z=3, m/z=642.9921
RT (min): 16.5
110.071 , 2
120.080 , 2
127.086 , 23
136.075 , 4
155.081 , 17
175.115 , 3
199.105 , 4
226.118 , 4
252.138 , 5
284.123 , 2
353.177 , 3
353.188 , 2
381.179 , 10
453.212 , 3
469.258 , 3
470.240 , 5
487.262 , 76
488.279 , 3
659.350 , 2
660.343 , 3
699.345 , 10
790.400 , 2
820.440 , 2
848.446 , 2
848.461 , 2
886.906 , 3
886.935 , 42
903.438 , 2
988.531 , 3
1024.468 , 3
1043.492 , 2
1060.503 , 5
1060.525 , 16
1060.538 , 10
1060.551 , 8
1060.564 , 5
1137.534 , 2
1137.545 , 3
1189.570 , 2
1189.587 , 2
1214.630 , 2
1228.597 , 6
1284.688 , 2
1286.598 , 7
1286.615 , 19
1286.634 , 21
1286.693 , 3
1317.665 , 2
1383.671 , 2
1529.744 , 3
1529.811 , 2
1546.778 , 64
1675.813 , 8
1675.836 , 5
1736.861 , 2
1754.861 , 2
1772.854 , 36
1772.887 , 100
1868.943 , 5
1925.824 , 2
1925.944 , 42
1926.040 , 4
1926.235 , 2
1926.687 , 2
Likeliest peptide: GPPEPGVRSFGFPDPQSR (0.90)
Molecular formula: C86H127N25O26
Precursor mass error: +8.3 ppm
Backbone bonds with an ion: 8 of 17
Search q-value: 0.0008
Neutral mass: 1925.954 Da
Fragment annotation: imm F = 120.080, a2 = 127.086, b2 = 155.081, y1 = 175.115, int(PQ) = 226.118, b3 = 252.138, int(EPG) = 284.123, a4 = 353.177, b4 = 381.179, y4-18 = 469.258, y4-17 = 470.240, y4 = 487.262, y6 = 699.345, b8 = 790.400, y16^2 = 886.935, y8 = 903.438, y10 = 1137.534, b12 = 1228.597, y14-17 = 1529.744, y14 = 1546.778, y15 = 1675.813, y16-18 = 1754.861, y16 = 1772.887

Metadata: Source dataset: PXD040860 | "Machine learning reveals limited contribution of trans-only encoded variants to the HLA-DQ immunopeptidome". Species of origin: Homo sapiens. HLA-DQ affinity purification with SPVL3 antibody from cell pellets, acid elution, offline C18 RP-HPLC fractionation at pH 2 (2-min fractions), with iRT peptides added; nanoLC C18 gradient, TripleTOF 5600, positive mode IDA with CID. Recorded for this sample: run type: fraction series; strain: IHW09061; material: HLA-homozygous B lymphoblastoid cells; medium: RPMI with 15% fetal bovine serum and sodium pyruvate; extract: HLA-DQ-bound peptides (SPVL3 antibody affinity eluate); fraction: RP-HPLC fraction 21. A protease was not used on the sample before the peptides were measured. Which instrument? TripleTOF 5600.